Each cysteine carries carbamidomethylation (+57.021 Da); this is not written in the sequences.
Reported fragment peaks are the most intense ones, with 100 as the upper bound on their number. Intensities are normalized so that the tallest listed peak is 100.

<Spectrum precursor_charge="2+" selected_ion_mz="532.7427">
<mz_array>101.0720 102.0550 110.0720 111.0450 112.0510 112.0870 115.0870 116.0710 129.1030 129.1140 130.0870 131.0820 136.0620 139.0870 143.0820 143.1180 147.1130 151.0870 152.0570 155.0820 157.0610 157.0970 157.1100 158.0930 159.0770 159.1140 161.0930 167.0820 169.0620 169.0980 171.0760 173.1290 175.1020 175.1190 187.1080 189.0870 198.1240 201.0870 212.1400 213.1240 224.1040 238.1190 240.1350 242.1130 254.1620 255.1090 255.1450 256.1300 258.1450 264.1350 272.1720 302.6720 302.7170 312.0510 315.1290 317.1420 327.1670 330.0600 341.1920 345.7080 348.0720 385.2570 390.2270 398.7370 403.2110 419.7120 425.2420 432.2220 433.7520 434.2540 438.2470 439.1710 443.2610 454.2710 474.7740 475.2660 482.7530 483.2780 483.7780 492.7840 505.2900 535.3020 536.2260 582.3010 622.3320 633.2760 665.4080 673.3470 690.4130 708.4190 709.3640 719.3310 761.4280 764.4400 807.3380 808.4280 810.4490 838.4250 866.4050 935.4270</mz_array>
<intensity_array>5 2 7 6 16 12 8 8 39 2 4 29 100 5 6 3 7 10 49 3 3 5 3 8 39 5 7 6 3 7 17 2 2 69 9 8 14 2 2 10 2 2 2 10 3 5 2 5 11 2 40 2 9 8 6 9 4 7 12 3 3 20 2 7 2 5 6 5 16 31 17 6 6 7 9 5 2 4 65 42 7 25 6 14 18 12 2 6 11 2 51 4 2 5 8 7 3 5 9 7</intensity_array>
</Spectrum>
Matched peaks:
112.0870	immonium R-NH3
129.1140	immonium R
131.0820	a2
157.1100	y1-H2O
158.0930	y1-NH3
159.0770	b2
175.1190	y1
240.1350	b3-H2O
254.1620	y2-H2O
255.1450	y2-NH3
258.1450	b3
272.1720	y2
317.1420	y5++
327.1670	b4-H2O
341.1920	y3-H3PO4
438.2470	y4-H3PO4
439.1710	y3
535.3020	y5-H3PO4
536.2260	y4
622.3320	y6-H3PO4
633.2760	y5
709.3640	y7-H3PO4
807.3380	y7
808.4280	y8-H3PO4
Candidate: SAVSSPPS[Phospho]PR (prob. 0.99)
Monoisotopic mass: 1063.4699 Da
Error: +0.9 ppm
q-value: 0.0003
From protein: DNA mismatch repair protein (msh6, Q7S4J6)
Species: Neurospora crassa

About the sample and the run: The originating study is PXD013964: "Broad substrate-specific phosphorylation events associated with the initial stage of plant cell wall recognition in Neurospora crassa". Species sampled: Neurospora crassa. Sample details: strain: FGSC 2489; genotype: wild type; medium: Vogel's salts, pre-grown on 2% sucrose; treatment: D-xylose; dose: 2 mM; time: 2 minute; extract: IMAC phosphopeptide enrichment. The sample was digested using trypsin. Acquisition was done on Q Exactive.